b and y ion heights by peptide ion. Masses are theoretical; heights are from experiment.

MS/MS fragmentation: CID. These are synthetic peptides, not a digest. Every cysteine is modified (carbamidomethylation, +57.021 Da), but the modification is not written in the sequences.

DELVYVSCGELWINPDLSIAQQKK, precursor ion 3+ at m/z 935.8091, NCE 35
peak(358.161, 70) = b3
peak(403.266, 10) = y3
peak(457.229, 80) = b4
peak(458.285, 30) = y8++
peak(515.798, 20) = y9++
peak(531.325, 30) = y4
peak(564.325, 60) = y10++
peak(602.362, 40) = y5
peak(620.293, 70) = b5
peak(621.346, 130) = y11++
peak(677.888, 120) = y12++
peak(715.446, 30) = y6
peak(719.361, 110) = b6
peak(770.928, 140) = y13++
peak(802.478, 60) = y7
peak(806.393, 70) = b7
peak(827.470, 110) = y14++
peak(891.991, 130) = y15++
peak(915.562, 100) = y8
peak(920.502, 160) = y16++
peak(966.424, 40) = b8
peak(1000.517, 150) = y17++
peak(1023.445, 50) = b9
peak(1030.589, 50) = y9
peak(1044.033, 620) = y18++
peak(1093.567, 440) = y19++
peak(1127.642, 50) = y10
peak(1152.488, 60) = b10
peak(1175.099, 1000) = y20++
peak(1224.633, 210) = y21++
peak(1241.685, 30) = y11
peak(1265.572, 40) = b11
peak(1281.175, 50) = y22++
peak(1345.697, 10) = y23++
peak(1354.769, 20) = y12
peak(1451.651, 10) = b12
peak(1564.735, 20) = b13
peak(1678.778, 10) = b14

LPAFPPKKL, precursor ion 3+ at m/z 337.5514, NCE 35
peak(211.144, 30) = b2
peak(260.197, 10) = y2
peak(291.702, 30) = y5++
peak(400.755, 140) = y7++
peak(440.276, 40) = b8++
peak(449.281, 1000) = y8++
peak(582.397, 40) = y5

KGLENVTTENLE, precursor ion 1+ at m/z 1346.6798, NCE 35
peak(428.250, 20) = b4
peak(542.293, 40) = b5
peak(605.278, 20) = y5
peak(641.362, 230) = b6
peak(706.325, 30) = y6
peak(742.409, 160) = b7
peak(805.394, 10) = y7
peak(843.457, 150) = b8
peak(919.437, 70) = y8
peak(972.500, 500) = b9
peak(1048.479, 10) = y9
peak(1086.543, 360) = b10
peak(1199.627, 1000) = b11
peak(1218.585, 70) = y11

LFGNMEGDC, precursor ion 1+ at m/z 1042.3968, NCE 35
peak(318.181, 10) = b3
peak(351.097, 40) = y3
peak(432.224, 90) = b4
peak(480.139, 120) = y4
peak(563.265, 160) = b5
peak(611.180, 210) = y5
peak(692.307, 310) = b6
peak(725.223, 120) = y6
peak(749.329, 60) = b7
peak(782.244, 610) = y7
peak(864.356, 1000) = b8
peak(929.313, 140) = y8

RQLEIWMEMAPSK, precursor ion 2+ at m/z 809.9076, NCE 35
peak(234.145, 20) = y2
peak(331.198, 380) = y3
peak(398.251, 40) = b3
peak(402.235, 100) = y4
peak(479.252, 20) = b7++
peak(527.294, 170) = b4
peak(533.275, 110) = y5
peak(543.774, 60) = b8++
peak(546.764, 20) = y9++
peak(609.294, 30) = b9++
peak(640.378, 140) = b5
peak(644.812, 40) = b10++
peak(662.318, 60) = y6
peak(667.828, 20) = y11++
peak(693.339, 20) = b11++
peak(731.857, 10) = y12++
peak(736.855, 90) = b12++
peak(793.358, 90) = y7
peak(826.457, 90) = b6
peak(957.497, 120) = b7
peak(979.438, 90) = y8
peak(1086.540, 320) = b8
peak(1092.522, 80) = y9
peak(1217.581, 210) = b9
peak(1221.564, 60) = y10
peak(1288.618, 1000) = b10
peak(1334.648, 10) = y11
peak(1462.707, 30) = y12
peak(1472.703, 50) = b12